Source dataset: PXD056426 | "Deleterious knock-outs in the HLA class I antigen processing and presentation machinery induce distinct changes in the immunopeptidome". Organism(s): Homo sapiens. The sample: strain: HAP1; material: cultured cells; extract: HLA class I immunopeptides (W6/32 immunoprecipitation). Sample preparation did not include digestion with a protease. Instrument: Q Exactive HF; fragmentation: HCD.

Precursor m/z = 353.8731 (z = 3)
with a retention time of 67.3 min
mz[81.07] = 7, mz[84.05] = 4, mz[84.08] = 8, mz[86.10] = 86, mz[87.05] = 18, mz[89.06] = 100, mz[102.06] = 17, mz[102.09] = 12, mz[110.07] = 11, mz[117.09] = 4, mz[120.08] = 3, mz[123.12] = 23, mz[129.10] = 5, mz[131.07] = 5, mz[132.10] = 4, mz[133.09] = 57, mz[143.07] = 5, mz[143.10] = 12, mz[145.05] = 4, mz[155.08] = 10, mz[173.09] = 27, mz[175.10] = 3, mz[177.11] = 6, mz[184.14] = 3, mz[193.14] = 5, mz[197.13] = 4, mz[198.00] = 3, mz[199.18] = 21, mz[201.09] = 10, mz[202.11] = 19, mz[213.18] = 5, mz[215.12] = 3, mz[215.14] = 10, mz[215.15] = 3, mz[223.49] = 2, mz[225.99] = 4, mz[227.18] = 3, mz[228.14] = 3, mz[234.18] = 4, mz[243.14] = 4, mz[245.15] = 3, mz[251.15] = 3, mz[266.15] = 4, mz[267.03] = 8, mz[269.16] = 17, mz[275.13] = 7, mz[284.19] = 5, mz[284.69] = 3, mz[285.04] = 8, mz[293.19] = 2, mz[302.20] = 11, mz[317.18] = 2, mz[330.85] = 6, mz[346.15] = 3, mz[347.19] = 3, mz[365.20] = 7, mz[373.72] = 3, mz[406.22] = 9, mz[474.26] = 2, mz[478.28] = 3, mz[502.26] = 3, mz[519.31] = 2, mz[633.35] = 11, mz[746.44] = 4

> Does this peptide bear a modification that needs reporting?
No, none.

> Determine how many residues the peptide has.
9 amino acid residues.

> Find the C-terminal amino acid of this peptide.
Leucine or isoleucine, L/I.

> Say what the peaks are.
[(132.10, "y1+"), (269.16, "y2+"), (406.22, "y3+"), (519.31, "y4+"), (633.35, "y5+"), (317.18, "y5++"), (746.44, "y6+"), (373.72, "y6++"), (201.09, "b2+"), (251.15, "y2-H2O+"), (173.09, "a2+"), (365.20, "internal NIH"), (478.28, "internal INIH"), (502.26, "internal NIHH"), (84.05, "imm E-H2O"), (86.10, "imm L/I"), (102.06, "imm E"), (110.07, "imm H")]

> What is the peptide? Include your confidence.
AELINIHHL 99%